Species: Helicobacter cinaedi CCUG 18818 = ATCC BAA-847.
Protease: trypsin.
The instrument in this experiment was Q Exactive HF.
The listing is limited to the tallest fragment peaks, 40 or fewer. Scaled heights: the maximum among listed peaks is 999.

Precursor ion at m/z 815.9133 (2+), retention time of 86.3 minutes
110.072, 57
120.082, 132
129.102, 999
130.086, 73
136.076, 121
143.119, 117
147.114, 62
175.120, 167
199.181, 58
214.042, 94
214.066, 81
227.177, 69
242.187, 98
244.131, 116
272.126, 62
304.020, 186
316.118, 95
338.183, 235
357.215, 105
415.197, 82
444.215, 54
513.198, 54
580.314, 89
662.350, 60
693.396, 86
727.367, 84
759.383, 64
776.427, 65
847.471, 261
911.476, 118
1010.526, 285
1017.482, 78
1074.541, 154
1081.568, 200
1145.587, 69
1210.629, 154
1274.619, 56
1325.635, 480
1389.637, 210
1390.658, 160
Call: LKDEAYAM(+15.99)ILEYR - 99%
Intensity explained: 34%
Measured neutral mass: 1629.812 Da
Order not fixed by the main ion series: A7-M8, L10-E11
Assigned peaks:
175.120 y1
338.183 y2
580.314 y4
693.396 y5
911.476 y7
1074.541 y8
1145.587 y9
1274.619 y10
1389.637 y11
759.383 y12(2+)
242.187 b2
357.215 b3
847.471 y7-64
316.118 internal DEA
444.215 internal KDEA
136.076 immonium Y